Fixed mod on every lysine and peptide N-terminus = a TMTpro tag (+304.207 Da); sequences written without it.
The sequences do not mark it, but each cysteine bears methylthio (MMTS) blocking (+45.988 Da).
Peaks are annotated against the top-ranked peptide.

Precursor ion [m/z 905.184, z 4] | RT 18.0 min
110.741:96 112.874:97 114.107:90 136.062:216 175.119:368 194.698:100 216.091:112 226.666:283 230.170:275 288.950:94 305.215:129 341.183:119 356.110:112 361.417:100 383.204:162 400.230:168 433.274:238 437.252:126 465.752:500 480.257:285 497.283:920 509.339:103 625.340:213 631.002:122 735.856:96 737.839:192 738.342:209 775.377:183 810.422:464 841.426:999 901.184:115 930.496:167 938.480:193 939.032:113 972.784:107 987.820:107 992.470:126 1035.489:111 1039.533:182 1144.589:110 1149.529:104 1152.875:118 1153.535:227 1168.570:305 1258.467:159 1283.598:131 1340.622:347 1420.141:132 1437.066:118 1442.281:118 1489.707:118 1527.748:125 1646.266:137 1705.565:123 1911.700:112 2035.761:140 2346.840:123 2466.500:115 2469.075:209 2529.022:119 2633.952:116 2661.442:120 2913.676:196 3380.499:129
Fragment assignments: 175.12 (y1 +R) | 400.23 (y3 +PQ) | 497.28 (y4 +P) | 625.34 (y5 +Q) | 810.42 (y7 +GQ) | 938.48 (y8 +Q) | 1039.53 (y9 +T) | 1168.57 (y10 +E) | 1283.60 (y11 +D) | 1340.62 (y12 +G) | 433.27 (b1 +Q) | 930.50 (b5) | 465.75 (b5^2+) | 737.84 (b10^2+) | 383.20 (y3-17) | 480.26 (y4-17) | 305.22 (cleaved tag) | 738.34 (b10^2+ iso1)
What it could be:
#1 QPREDGNEEDKENQGDETQGQQPPQR (prob. 99%)
Formula: C134[13C]14H235N43[15N]4O58
Calculated mass: 3616.7235 Da
Bond coverage: 13 of 25
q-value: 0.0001
Source protein: Y-box-binding protein 1 (YBX1, P67809)
Protein positions: 254-279
Measured neutral mass: 3616.707 Da
Order not shown by the fragments: P2-D5, G6-D10, K11-Q14, G20-Q21, P24-Q25

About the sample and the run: The sample was taken from Homo sapiens. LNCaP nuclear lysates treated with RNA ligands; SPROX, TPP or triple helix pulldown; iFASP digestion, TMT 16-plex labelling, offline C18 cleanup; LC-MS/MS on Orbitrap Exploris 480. Recorded for this sample: strain: LNCaP; material: nuclear lysate. The enzyme used for digestion was trypsin. Instrument used: Orbitrap Exploris 480. Fragmentation used: HCD.